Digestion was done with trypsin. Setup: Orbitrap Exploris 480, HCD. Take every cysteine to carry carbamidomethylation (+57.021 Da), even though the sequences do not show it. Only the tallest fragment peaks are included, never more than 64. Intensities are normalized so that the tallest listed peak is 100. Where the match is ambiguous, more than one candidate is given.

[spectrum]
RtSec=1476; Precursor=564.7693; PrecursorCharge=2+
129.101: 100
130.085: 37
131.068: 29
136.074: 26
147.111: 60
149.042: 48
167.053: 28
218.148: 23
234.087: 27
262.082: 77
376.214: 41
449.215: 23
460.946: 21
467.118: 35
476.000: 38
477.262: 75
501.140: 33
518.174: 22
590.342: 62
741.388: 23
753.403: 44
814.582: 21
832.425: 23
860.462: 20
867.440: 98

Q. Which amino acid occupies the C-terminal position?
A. Lysine (K)

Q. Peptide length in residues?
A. Length: 10 residues.

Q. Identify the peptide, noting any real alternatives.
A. TCNYLTSAAK 0.99

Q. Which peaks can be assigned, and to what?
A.
129.101  y(1)-H2O
867.440  y(8)
262.082  b(2)
477.262  y(5)
590.342  y(6)
147.111  y(1)
753.403  y(7)
376.214  y(4)
130.085  y(1)-NH3
234.087  a(2)
136.074  imm Y
218.148  y(2)

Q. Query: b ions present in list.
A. b2.